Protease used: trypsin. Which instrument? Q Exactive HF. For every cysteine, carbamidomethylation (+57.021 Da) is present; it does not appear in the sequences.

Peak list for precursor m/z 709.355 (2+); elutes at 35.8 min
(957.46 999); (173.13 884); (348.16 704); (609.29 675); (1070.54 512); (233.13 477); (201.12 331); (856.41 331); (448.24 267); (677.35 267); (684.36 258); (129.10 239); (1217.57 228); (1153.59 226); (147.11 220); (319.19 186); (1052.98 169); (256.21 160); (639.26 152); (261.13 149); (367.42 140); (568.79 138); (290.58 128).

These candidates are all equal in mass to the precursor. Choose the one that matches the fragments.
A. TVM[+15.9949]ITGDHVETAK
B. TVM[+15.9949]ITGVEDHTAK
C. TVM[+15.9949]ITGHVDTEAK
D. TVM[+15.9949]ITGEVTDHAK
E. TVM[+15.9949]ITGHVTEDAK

TVM[+15.9949]ITGDHVETAK, choice A. How many b and y ions match? 11 for A, 9 for B, 9 for C, 8 for D and 8 for E.

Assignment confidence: almost certain
Peak identities:
129.10  y1-H2O
147.11  y1
173.13  a2
201.12  b2
233.13  internal M[+15.9949]I-CO
261.13  internal M[+15.9949]I
319.19  y3
348.16  b3
448.24  y4
609.29  y11++
677.35  prec-CH4SO++
684.36  y6
856.41  y8
957.46  y9
1070.54  y10
1217.57  y11